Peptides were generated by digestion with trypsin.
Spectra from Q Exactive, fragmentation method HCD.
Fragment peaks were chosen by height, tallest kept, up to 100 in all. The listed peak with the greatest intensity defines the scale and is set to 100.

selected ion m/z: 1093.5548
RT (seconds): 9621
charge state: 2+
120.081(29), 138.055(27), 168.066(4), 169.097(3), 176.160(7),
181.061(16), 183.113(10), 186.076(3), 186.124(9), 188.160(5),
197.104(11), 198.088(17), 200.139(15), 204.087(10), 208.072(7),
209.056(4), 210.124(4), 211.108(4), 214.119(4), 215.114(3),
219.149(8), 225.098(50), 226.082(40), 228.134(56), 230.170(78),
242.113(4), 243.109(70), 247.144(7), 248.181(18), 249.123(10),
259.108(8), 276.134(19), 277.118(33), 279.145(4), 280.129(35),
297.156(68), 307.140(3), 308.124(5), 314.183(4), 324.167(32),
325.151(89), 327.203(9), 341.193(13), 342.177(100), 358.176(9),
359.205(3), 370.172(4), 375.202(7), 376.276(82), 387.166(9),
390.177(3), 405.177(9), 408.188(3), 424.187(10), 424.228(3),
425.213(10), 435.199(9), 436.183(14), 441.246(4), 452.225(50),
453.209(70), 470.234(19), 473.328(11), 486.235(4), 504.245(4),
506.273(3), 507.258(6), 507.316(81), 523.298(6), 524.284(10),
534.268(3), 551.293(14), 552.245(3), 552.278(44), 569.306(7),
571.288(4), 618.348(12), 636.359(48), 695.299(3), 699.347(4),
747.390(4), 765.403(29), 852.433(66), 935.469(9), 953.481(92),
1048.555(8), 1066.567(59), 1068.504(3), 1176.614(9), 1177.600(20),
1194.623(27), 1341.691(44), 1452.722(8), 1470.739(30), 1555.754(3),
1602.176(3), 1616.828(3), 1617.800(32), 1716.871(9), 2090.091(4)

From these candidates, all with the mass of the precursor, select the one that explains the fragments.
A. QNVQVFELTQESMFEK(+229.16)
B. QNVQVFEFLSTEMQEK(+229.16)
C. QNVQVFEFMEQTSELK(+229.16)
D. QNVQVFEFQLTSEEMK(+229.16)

It's D: QNVQVFEFQLTSEEMK(+229.16). The number of matched b and y ions is 9 for A, 10 for B, 10 for C and 16 for D.

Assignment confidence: firm
Labelled peaks:
* 120.081 = immonium F
* 186.124 = internal NV-28
* 200.139 = internal VQ-28
* 214.119 = internal NV
* 215.114 = a2
* 219.149 = internal VF-28
* 225.098 = b2-18
* 226.082 = b2-17
* 228.134 = internal VQ
* 230.170 = whole tag
* 243.109 = b2
* 247.144 = internal VF
* 249.123 = internal FE-28
* 259.108 = internal FE-18
* 276.134 = internal FQ
* 277.118 = internal FE
* 314.183 = a3
* 324.167 = b3-18
* 325.151 = b3-17
* 327.203 = internal VQV
* 342.177 = b3
* 375.202 = internal QVF
* 376.276 = y1
* 387.166 = internal EFQ-18
* 405.177 = internal EFQ
* 424.187 = internal FEF
* 441.246 = internal NVQV
* 452.225 = b4-18
* 453.209 = b4-17
* 470.234 = b4
* 504.245 = internal QVFE
* 507.316 = y2
* 551.293 = b5-18
* 552.245 = internal FEFQ
* 552.278 = b5-17
* 569.306 = b5
* 618.348 = y3-18
* 636.359 = y3
* 699.347 = b6-17
* 747.390 = y4-18
* 765.403 = y4
* 852.433 = y5
* 935.469 = y6-18
* 953.481 = y6
* 1048.555 = y7-18
* 1066.567 = y7
* 1176.614 = y8-18
* 1177.600 = y8-17
* 1194.623 = y8
* 1341.691 = y9
* 1452.722 = y10-18
* 1470.739 = y10
* 1617.800 = y11
* 1716.871 = y12